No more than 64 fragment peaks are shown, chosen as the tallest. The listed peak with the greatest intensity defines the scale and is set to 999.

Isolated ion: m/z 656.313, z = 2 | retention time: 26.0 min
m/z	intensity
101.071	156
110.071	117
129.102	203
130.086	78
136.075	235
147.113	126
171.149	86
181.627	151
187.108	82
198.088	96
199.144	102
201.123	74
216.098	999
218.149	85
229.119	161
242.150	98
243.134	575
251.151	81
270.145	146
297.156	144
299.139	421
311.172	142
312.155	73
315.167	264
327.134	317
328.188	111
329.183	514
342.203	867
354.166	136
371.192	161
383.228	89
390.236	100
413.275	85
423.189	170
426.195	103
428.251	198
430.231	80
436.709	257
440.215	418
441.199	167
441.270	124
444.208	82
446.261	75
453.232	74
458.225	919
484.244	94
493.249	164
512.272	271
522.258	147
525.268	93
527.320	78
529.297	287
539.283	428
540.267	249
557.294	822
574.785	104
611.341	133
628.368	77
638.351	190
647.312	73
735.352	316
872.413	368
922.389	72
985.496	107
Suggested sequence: YYIHTEDTAAK, firm
Modifications: none | Monoisotopic mass: 1310.6143 Da | Matched intensity: 27% | Backbone bonds with an ion: 7 of 10 | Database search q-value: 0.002 | Source protein: Alkaline ceramidase (ACER, Q94IB9) | Protein positions: 158-168 | Protein's organism: Arabidopsis thaliana
Peaks accounted for:
101.071	156	unassigned
110.071	117	immonium H
129.102	203	y1-H2O
130.086	78	y1-NH3
136.075	235	immonium Y
147.113	126	y1
171.149	86	unassigned
181.627	151	unassigned
187.108	82	unassigned
198.088	96	unassigned
199.144	102	unassigned
201.123	74	y2-NH3
216.098	999	unassigned
218.149	85	y2
229.119	161	unassigned
242.150	98	unassigned
243.134	575	unassigned
251.151	81	unassigned
270.145	146	unassigned
297.156	144	unassigned
299.139	421	a2
311.172	142	unassigned
312.155	73	unassigned
315.167	264	unassigned
327.134	317	b2
328.188	111	unassigned
329.183	514	unassigned
342.203	867	unassigned
354.166	136	unassigned
371.192	161	unassigned
383.228	89	unassigned
390.236	100	y4
413.275	85	unassigned
423.189	170	unassigned
426.195	103	unassigned
428.251	198	unassigned
430.231	80	unassigned
436.709	257	y8(2+)
440.215	418	b3
441.199	167	unassigned
441.270	124	unassigned
444.208	82	unassigned
446.261	75	unassigned
453.232	74	unassigned
458.225	919	unassigned
484.244	94	y9-H2O(2+)
493.249	164	y9(2+)
512.272	271	unassigned
522.258	147	unassigned
525.268	93	unassigned
527.320	78	unassigned
529.297	287	unassigned
539.283	428	unassigned
540.267	249	unassigned
557.294	822	unassigned
574.785	104	y10(2+)
611.341	133	unassigned
628.368	77	unassigned
638.351	190	unassigned
647.312	73	prec-H2O(2+)
735.352	316	y7
872.413	368	y8
922.389	72	b7
985.496	107	y9

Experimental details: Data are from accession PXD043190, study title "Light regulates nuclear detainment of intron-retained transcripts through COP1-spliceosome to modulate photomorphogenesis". Organism(s): Arabidopsis thaliana. Experimental condition: genotype: DCS2 overexpression (YFP tag); treatment: immunoprecipitation bait DCS2 (YFP tag). Protease for the digest: trypsin. Note that the data were acquired on Orbitrap Fusion with HCD fragmentation.